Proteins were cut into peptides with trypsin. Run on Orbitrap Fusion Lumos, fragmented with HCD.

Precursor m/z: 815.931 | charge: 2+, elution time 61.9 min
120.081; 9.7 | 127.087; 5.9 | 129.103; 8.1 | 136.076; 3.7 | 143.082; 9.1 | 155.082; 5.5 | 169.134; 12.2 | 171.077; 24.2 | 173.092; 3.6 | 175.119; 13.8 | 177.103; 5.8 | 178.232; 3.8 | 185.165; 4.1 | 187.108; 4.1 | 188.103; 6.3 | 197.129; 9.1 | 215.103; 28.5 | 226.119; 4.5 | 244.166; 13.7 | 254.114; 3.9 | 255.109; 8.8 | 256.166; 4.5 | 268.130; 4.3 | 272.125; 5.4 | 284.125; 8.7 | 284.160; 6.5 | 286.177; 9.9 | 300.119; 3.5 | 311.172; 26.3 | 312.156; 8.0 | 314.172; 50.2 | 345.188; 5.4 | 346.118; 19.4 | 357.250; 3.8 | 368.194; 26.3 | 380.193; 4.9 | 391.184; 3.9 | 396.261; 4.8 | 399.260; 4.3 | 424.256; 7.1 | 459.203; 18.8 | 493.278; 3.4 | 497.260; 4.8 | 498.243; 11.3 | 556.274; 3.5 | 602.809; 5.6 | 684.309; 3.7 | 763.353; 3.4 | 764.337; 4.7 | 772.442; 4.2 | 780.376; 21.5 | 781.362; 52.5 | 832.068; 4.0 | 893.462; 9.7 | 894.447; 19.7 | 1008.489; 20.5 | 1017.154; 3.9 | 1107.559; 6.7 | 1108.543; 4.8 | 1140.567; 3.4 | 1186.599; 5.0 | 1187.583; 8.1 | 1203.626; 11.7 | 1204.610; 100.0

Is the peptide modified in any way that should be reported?
Yes (deamidation on Q14).

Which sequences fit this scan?
VDVIPVNLPGEHGQ(+0.98)R, 95%

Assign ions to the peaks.
1204.61 → y11
781.36 → y7
314.17 → b3
215.10 → b2
311.17 → int(PVN)
1008.49 → y9
894.45 → y8
175.12 → y1
169.13 → int(PV-CO)
498.24 → y4
286.18 → a3
197.13 → int(PV)
284.13 → int(PGE)
1187.58 → y11-NH3
424.26 → int(IPVN)
1107.56 → y10
127.09 → int(PG-CO)
602.81 → y11^2+
155.08 → int(PG)
1186.60 → y11-H2O
764.34 → y7-NH3
187.11 → a2
391.18 → y7^2+
684.31 → y6
763.35 → y7-H2O

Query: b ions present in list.
b2 and b3.

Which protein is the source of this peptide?
Fibronectin (FN1, P02751), residues 939 to 953.